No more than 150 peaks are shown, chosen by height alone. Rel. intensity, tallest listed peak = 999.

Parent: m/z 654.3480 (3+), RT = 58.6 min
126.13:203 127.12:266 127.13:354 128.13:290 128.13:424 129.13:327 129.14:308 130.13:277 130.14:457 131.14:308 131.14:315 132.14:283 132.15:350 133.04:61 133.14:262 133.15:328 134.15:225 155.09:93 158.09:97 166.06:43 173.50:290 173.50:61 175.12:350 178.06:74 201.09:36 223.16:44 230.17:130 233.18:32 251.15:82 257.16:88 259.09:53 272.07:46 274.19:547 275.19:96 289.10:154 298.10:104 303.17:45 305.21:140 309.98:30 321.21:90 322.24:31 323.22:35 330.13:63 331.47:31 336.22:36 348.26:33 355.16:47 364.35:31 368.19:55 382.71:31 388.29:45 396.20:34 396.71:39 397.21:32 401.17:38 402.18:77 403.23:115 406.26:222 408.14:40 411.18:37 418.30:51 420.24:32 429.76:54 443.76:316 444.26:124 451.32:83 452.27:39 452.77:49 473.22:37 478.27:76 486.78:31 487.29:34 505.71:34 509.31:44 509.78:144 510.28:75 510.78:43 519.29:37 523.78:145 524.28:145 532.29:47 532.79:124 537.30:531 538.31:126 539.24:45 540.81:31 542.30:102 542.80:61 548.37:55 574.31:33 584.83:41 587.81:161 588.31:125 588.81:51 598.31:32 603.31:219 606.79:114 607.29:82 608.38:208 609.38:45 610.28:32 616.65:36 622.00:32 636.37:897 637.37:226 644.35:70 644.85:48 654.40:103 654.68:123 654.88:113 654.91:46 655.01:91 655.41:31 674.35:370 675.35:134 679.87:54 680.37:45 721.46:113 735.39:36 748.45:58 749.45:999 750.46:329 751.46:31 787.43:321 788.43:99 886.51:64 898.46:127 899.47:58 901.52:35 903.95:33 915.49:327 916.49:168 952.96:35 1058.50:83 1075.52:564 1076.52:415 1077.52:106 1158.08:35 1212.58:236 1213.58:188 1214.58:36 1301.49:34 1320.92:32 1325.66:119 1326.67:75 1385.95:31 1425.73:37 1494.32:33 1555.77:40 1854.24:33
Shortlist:
1. [+304.2071]-TMVLHC[+57.0215]QLAAEEVR: 99%
Formula: C77[13C]7H142N22[15N]2O25S2 | Calculated mass: 1960.0195 Da | Mass error: +1.4 ppm | Explained intensity: 81% | From protein: C2CD2-like (C2cd2l, F7EUW3) | Residues: 149-162 | Observed mass: 1960.022 Da | Residues the ladder does not order: A10-E11
Identified fragments: 175.12 = y1, 274.19 = y2, 403.23 = y3, 603.31 = y5, 674.35 = y6, 787.43 = y7, 915.49 = y8, 1075.52 = y9, 1212.58 = y10, 606.79 = y10++, 1325.66 = y11, 1555.77 = y13, 406.26 = b1, 537.30 = b2, 636.37 = b3, 749.45 = b4, 886.51 = b5, 443.76 = b5++, 523.78 = b6++, 587.81 = b7++, 644.35 = b8++, 679.87 = b9++, 158.09 = y1-NH3, 257.16 = y2-NH3, 898.46 = y8-NH3, 1058.50 = y9-NH3, 519.29 = b2-H2O, 509.31 = a2, 608.38 = a3, 721.46 = a4, 201.09 = int. AE, 223.16 = int. LH-CO, 251.15 = int. LH, 259.09 = int. EE, 289.10 = int. C[+57.0215]Q, 298.10 = int. HC[+57.0215], 330.13 = int. AEE, 401.17 = int. AAEE, 402.18 = int. C[+57.0215]QL, 411.18 = int. LHC[+57.0215], 473.22 = int. C[+57.0215]QLA, 539.24 = int. LHC[+57.0215]Q, 133.04 = Imm-C(cam), 305.21 = whole tag, 126.13 = reporter, 127.12 = reporter, 127.13 = reporter, 128.13 = reporter, 128.13 = reporter, 129.13 = reporter, 129.14 = reporter, 130.13 = reporter, 130.14 = reporter, 131.14 = reporter, 131.14 = reporter, 132.14 = reporter, 132.15 = reporter, 133.14 = reporter, 133.15 = reporter, 134.15 = reporter, 275.19 = y2 isotope, 444.26 = b5++ isotope, 524.28 = b6++ isotope, 538.31 = b2 isotope, 588.31 = b7++ isotope, 588.81 = b7++ 2nd isotope, 607.29 = y10++ isotope, 609.38 = a3 isotope, 637.37 = b3 isotope, 644.85 = b8++ isotope, 675.35 = y6 isotope, 680.37 = b9++ isotope, 750.46 = b4 isotope, 751.46 = b4 2nd isotope, 788.43 = y7 isotope, 899.47 = y8-NH3 isotope, 916.49 = y8 isotope, 1076.52 = y9 isotope, 1077.52 = y9 2nd isotope, 1213.58 = y10 isotope, 1214.58 = y10 2nd isotope, 1326.67 = y11 isotope

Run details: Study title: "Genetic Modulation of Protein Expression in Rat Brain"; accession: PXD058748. Derived from Rattus norvegicus. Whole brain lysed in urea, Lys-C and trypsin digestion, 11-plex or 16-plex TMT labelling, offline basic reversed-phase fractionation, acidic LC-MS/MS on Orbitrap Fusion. Sample conditions: material: whole brain. The digestion used trypsin. Acquired on Orbitrap Fusion with HCD.